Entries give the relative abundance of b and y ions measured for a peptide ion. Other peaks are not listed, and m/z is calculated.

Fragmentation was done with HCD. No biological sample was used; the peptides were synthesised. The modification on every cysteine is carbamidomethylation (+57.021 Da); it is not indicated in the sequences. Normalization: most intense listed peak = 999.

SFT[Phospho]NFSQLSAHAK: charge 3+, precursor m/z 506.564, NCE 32
147.1128 : 180 "y(1)" / 218.1499 : 160 "y(2)" / 235.1077 : 220 "b(2)" / 257.1426 : 60 "y(5)²⁺" / 313.6847 : 70 "y(6)²⁺" /
355.2088 : 250 "y(3)" / 416.1217 : 50 "b(3)" / 426.2459 : 260 "y(4)" / 494.7642 : 70 "y(9)²⁺" / 513.2780 : 999 "y(5)" /
530.1647 : 90 "b(4)" / 626.3621 : 839 "y(6)" / 677.2331 : 110 "b(5)" / 754.4206 : 180 "y(7)" / 841.4526 : 280 "y(8)" /
988.5211 : 90 "y(9)" / 1102.5640 : 50 "y(10)"

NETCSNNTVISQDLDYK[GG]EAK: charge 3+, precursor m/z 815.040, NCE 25
147.1128 : 80 "y(1)" / 218.1499 : 100 "y(2)" / 244.0928 : 749 "b(2)" / 345.1405 : 190 "b(3)" / 347.1925 : 80 "y(3)" /
376.7005 : 70 "y(5)²⁺" / 490.7560 : 50 "y(7)²⁺" / 589.3304 : 140 "y(4)" / 612.2988 : 90 "y(9)²⁺" / 655.8148 : 320 "y(10)²⁺" /
712.3568 : 350 "y(11)²⁺" / 752.3937 : 190 "y(5)" / 867.4207 : 260 "y(6)" / 869.4363 : 60 "y(14)²⁺" / 921.3367 : 140 "b(8)" /
969.9738 : 350 "y(16)²⁺" / 980.5048 : 180 "y(7)" / 1020.4051 : 190 "b(9)" / 1049.9891 : 509 "y(17)²⁺" / 1095.5317 : 460 "y(8)" /
1100.5129 : 999 "y(18)²⁺" / 1133.4891 : 70 "b(10)" / 1223.5902 : 220 "y(9)" / 1310.6223 : 799 "y(10)" / 1423.7063 : 470 "y(11)" /
1522.7748 : 120 "y(12)"

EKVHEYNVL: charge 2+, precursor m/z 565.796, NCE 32
132.1019 : 420 "y(1)" / 231.1703 : 270 "y(2)" / 345.2133 : 30 "y(3)" / 357.2133 : 70 "b(3)" / 387.6927 : 20 "y(6)²⁺" /
393.6927 : 40 "b(6)²⁺" / 450.7141 : 490 "b(7)²⁺" / 494.2722 : 200 "b(4)" / 500.2484 : 220 "b(8)²⁺" / 623.3148 : 170 "b(5)" /
786.3781 : 190 "b(6)" / 873.4465 : 50 "y(7)" / 900.4210 : 999 "b(7)" / 999.4894 : 320 "b(8)" / 1001.5414 : 70 "y(8)"